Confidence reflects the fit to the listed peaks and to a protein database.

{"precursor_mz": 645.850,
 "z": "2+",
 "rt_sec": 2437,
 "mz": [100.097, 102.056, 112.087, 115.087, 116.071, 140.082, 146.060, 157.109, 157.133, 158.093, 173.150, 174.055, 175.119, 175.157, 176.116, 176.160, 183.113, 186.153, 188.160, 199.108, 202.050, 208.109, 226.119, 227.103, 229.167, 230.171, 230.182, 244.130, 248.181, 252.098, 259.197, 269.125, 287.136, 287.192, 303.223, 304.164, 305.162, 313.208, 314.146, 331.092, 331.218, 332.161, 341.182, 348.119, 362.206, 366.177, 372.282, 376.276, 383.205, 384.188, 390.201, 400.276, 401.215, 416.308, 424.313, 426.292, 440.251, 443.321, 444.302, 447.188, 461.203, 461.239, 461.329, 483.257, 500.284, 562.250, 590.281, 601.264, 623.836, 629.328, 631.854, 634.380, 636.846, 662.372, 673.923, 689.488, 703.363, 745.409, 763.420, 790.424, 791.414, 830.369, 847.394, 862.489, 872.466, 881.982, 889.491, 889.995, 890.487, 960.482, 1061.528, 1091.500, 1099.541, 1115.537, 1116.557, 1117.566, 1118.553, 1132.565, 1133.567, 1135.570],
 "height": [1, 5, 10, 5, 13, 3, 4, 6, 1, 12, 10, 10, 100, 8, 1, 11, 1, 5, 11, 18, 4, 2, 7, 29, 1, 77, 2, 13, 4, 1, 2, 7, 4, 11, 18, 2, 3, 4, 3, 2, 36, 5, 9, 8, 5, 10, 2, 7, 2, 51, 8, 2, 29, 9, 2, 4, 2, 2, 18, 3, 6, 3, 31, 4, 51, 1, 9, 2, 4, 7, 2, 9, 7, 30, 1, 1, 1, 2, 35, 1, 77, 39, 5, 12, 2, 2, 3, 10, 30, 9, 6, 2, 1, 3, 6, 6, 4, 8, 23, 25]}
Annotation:
| m/z | ion |
|---|---|
| 175.119 | y1 |
| 304.164 | y2 |
| 401.215 | y3 |
| 500.284 | y4 |
| 629.328 | y5 |
| 847.394 | y6 |
| 960.482 | y7 |
| 331.218 | b1 |
| 444.302 | b2 |
| 662.372 | b3 |
| 791.414 | b4 |
| 890.487 | b5 |
| 157.109 | y1-H2O |
| 158.093 | y1-NH3 |
| 287.136 | y2-NH3 |
| 383.205 | y3-H2O |
| 384.188 | y3-NH3 |
| 483.257 | y4-NH3 |
| 830.369 | y6-NH3 |
| 426.292 | b2-H2O |
| 872.466 | b5-H2O |
| 303.223 | a1 |
| 416.308 | a2 |
| 634.380 | a3 |
| 763.420 | a4 |
| 862.489 | a5 |
| 636.846 | parent-H2O(2+) |
| 199.108 | PE-CO internal |
| 227.103 | PE internal |
| 332.161 | IW[Dioxidation] internal |
| 348.119 | W[Dioxidation]E internal |
| 447.188 | W[Dioxidation]EV internal |
| 461.203 | IW[Dioxidation]E internal |
| 102.056 | imm(E) |
| 112.087 | imm(R-NH3) |
| 230.171 | cleaved tag |
Matches:
#1 [TMT6plex]-TIW[Dioxidation]EVPER (fairly confident, 90%)
Mods: a TMT 6/10/11-plex tag on the N-terminus and dioxidation on W3
Formula: C55[13C]4H92N13[15N]O18
Monoisotopic mass: 1289.6819 Da
Bond coverage: 7 of 7
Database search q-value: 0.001
Protein's organism: Mus musculus
Order not shown by the fragments: none

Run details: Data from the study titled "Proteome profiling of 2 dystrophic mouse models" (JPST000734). organism=Mus musculus. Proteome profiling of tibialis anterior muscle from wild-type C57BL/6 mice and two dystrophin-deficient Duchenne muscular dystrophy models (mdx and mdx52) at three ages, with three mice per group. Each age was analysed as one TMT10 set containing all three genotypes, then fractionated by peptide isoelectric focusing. Conditions of this sample: strain: C57BL/6 background; material: tibialis anterior muscle; health: mixed: healthy and Duchenne muscular dystrophy models; time: 16 weeks of age; multiplexed genotypes: wild type, mdx, mdx52 (3 mice each); fraction: IEF fraction 55. Protease for the digest: trypsin. Precursors were fragmented using HCD; instrument: Q Exactive.